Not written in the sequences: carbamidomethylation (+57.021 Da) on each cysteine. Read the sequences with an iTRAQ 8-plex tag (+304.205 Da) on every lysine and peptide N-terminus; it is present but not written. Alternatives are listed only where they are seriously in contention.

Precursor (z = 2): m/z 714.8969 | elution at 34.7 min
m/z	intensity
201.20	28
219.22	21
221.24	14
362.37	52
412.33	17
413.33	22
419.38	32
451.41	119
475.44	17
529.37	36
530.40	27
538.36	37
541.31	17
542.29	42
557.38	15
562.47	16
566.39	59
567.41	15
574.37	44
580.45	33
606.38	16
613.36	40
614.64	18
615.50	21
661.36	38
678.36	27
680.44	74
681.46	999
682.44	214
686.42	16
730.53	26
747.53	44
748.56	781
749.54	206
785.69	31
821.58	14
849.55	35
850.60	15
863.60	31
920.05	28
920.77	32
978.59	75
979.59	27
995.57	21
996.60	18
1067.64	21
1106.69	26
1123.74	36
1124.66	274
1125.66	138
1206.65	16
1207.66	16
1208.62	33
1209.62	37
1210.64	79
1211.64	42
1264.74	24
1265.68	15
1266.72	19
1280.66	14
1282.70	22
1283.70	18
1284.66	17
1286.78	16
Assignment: GGFDPAEK
How sure: very strong
Not ruled out: nothing close
Modified residues: only the fixed ones
Elemental formula: C50[13C]14H101N15[15N]2O19
Precursor mass error: -5.4 ppm
Explained intensity: 64%
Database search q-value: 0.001
Neutral mass: 1427.779 Da
Residues the ladder does not order: P5-A6
Fragment assignments:
362.37 b_1
419.38 b_2
451.41 y_1
538.36 a_3
566.39 b_3
567.41 b_3 13C
580.45 y_2
681.46 b_4
682.44 b_4 13C
730.53 y_4-H2O
748.56 y_4
749.54 y_4 13C
849.55 b_6
850.60 b_6 13C
863.60 y_5
978.59 b_7
979.59 b_7 13C
1067.64 y_7

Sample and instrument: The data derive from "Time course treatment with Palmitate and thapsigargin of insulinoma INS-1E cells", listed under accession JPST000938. The sample was sourced from Rattus rattus. Recorded for this sample: material: INS-1E insulinoma cells; strain: INS-1E. Enzymatic digestion was performed using trypsin. The fragmentation method was CID, and the measurements were made on LTQ Orbitrap Velos. Fragment m/z values are accurate only to about 0.5.